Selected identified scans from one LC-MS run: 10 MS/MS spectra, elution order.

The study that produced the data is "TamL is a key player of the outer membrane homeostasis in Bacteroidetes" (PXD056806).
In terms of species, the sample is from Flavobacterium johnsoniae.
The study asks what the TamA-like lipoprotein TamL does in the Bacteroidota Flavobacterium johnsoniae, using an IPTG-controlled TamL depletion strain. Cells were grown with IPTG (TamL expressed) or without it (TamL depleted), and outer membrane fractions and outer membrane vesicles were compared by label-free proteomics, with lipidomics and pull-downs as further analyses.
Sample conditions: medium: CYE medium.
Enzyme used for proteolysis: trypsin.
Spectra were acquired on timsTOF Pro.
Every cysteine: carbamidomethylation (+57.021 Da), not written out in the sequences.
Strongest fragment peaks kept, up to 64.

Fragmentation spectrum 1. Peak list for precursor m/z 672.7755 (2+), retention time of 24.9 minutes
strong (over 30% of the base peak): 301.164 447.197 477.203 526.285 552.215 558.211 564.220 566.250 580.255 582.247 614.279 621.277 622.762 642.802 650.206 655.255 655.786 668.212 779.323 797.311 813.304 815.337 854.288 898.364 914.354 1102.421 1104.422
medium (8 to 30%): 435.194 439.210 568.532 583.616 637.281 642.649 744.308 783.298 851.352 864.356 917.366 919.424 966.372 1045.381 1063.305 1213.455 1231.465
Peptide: IEGM[Oxidation]TCAMGCAK
Certainty: 98%
Theoretical neutral mass: 1343.5342 Da
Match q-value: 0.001
Precursor neutral mass: 1343.536 Da
Peak identities:
435.194: y(4)
566.250: y(5)
637.281: y(6)
797.311: y(7)
898.364: y(8)
1045.381: y(9)
1102.421: y(10)
1231.465: y(11)
447.197: b(4)
779.323: b(7)
1213.455: y(11)-H2O

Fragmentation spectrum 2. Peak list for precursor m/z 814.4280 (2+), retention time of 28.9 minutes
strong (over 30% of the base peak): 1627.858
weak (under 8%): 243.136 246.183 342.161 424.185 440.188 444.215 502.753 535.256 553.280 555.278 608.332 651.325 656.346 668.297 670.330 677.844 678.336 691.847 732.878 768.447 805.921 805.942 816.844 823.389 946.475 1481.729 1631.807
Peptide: GGTSHLDRPVFNTVK
Certainty: 90%
Theoretical neutral mass: 1626.8478 Da
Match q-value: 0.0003
Precursor neutral mass: 1626.841 Da
Peak identities:
246.183: y(2)
608.332: y(5)
440.188: b(5)
553.280: b(6)
668.297: b(7)
691.847: b(13)++
1481.729: b(14)
535.256: b(6)-H2O
732.878: b(14)-NH3++
805.921: parent-NH3++
1627.858: parent

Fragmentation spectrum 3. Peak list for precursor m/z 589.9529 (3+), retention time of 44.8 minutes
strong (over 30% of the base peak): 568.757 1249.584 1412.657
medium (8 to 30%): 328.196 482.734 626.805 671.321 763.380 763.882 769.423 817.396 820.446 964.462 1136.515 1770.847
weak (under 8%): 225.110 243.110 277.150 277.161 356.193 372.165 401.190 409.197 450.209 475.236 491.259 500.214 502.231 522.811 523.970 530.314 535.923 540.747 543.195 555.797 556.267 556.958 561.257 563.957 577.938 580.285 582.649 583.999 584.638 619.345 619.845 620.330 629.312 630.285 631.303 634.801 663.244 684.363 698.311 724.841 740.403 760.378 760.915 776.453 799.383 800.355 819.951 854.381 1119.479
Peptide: AGNIYIGDFGNNDNKR
Certainty: 90%
Theoretical neutral mass: 1766.8336 Da
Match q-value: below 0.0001
Precursor neutral mass: 1766.837 Da
Peak identities:
760.378: y(6)
817.396: y(7)
409.197: y(7)++
964.462: y(8)
482.734: y(8)++
1136.515: y(10)
568.757: y(10)++
1249.584: y(11)
1412.657: y(12)
763.380: y(13)++
243.110: b(3)
356.193: b(4)
629.312: y(5)-NH3
799.383: y(7)-H2O
800.355: y(7)-NH3
1119.479: y(10)-NH3
698.311: y(12)-NH3++
502.231: b(5)-NH3
328.196: a(4)
763.882: y(13)++ isotope

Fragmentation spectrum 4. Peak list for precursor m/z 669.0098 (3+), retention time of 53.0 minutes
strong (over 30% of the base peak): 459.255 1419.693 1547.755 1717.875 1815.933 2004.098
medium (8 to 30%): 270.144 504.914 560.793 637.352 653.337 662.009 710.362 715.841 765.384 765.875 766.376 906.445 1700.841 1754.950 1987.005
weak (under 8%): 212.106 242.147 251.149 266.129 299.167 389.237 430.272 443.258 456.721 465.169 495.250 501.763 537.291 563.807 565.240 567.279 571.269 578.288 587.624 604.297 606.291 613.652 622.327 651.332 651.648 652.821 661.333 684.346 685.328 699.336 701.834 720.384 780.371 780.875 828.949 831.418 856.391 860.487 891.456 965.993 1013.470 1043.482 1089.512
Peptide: STVGLQNGQTIHFYPTNK
Certainty: 90%
Theoretical neutral mass: 2004.0065 Da
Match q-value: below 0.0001
Precursor neutral mass: 2004.008 Da
Peak identities:
459.255: y(4)
622.327: y(5)
906.445: y(7)
560.793: y(9)++
653.337: y(11)++
1419.693: y(12)
710.362: y(12)++
1547.755: y(13)
1717.875: y(15)
501.763: y(8)-NH3++
701.834: y(12)-NH3++
765.875: y(13)-NH3++
1700.841: y(15)-NH3
270.144: b(3)-H2O
765.384: b(14)-NH3++
251.149: internal-IH
766.376: y(13)-NH3++ isotope

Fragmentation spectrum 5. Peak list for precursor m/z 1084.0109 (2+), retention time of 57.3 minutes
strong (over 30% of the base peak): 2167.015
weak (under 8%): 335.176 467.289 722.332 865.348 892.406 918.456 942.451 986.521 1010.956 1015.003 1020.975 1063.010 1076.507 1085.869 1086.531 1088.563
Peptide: VAVDSYDDRIDPVGACVGMK
Certainty: 90%
Theoretical neutral mass: 2166.0085 Da
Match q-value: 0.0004
Precursor neutral mass: 2166.007 Da
Peak identities:
335.176: y(3)
722.332: y(7)
918.456: y(9)
865.348: b(8)
1010.956: b(19)++
2167.015: parent

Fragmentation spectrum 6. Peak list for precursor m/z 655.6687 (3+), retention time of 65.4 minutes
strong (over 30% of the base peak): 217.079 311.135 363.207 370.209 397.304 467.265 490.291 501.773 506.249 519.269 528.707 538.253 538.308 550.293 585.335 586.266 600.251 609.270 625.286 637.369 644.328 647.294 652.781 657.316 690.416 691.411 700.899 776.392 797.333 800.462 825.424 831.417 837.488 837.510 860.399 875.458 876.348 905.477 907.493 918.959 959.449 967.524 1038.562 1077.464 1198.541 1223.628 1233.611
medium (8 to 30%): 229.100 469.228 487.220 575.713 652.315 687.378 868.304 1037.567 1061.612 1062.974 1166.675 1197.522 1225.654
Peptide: ESVVNNVADAESIFTNKK
Certainty: 90%
Theoretical neutral mass: 1963.9851 Da
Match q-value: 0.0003
Precursor neutral mass: 1963.984 Da
Peak identities:
490.291: y(4)
637.369: y(5)
837.488: y(7)
1037.567: y(9)
1223.628: y(11)
825.424: y(15)++
217.079: b(2)
625.286: b(6)-H2O
1197.522: b(12)-H2O
1198.541: b(12)-NH3
1038.562: y(9) isotope

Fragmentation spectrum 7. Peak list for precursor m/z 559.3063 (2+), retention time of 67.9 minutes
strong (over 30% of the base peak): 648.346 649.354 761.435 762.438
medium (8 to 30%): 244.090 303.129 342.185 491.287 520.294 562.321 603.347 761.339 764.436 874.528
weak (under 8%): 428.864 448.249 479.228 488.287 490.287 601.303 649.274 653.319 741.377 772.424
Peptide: DGAILSAMIAR
Certainty: 90%
Theoretical neutral mass: 1116.5961 Da
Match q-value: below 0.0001
Precursor neutral mass: 1116.598 Da
Peak identities:
490.287: y(4)
648.346: y(6)
761.435: y(7)
874.528: y(8)
244.090: b(3)

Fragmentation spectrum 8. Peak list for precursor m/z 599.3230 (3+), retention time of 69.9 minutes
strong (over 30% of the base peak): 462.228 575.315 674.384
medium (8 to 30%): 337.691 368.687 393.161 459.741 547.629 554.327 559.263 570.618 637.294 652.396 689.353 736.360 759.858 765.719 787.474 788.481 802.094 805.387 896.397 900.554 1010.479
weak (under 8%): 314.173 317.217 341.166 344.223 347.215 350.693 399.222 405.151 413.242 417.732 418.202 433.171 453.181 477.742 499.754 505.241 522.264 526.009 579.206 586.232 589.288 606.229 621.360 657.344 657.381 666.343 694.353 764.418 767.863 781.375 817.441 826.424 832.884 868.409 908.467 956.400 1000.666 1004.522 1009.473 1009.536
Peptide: AIEHADVCILVIDATR
Certainty: 90%
Theoretical neutral mass: 1794.9298 Da
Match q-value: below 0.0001
Precursor neutral mass: 1794.947 Da
Peak identities:
462.228: y(4)
575.315: y(5)
674.384: y(6)
337.691: y(6)++
787.474: y(7)
900.554: y(8)
314.173: b(3)
522.264: b(5)
637.294: b(6)
736.360: b(7)
368.687: b(7)++
896.397: b(8)
1009.473: b(9)
505.241: b(9)++
657.344: y(6)-NH3
399.222: internal-VIDA

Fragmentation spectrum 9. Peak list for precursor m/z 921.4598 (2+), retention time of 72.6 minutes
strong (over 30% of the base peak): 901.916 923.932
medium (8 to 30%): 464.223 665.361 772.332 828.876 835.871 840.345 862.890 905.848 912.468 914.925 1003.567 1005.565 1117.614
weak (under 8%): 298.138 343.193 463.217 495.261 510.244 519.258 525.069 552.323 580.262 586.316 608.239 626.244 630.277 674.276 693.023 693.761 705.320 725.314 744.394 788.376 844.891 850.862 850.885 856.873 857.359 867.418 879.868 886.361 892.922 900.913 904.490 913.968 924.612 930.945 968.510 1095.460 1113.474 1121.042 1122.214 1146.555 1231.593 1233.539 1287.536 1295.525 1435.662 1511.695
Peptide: VTDFDFNPQLNGYAIK
Certainty: 90%
Theoretical neutral mass: 1840.8996 Da
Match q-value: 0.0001
Precursor neutral mass: 1840.905 Da
Peak identities:
665.361: y(6)
1003.567: y(9)
1117.614: y(10)
463.217: b(4)
725.314: b(6)
1511.695: b(13)
298.138: b(3)-H2O
912.468: parent-H2O++

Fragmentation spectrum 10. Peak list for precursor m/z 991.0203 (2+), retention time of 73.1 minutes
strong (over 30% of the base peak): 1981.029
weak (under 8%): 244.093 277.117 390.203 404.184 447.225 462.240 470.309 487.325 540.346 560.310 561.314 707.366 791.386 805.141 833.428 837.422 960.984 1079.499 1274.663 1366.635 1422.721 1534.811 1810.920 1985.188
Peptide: AVFEIFENETDAKNIIK
Certainty: 90%
Theoretical neutral mass: 1980.0204 Da
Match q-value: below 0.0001
Precursor neutral mass: 1980.026 Da
Peak identities:
487.325: y(4)
1274.663: y(11)
1534.811: y(13)
1810.920: y(15)
447.225: b(4)
560.310: b(5)
707.366: b(6)
1079.499: b(9)
1366.635: b(12)
1981.029: parent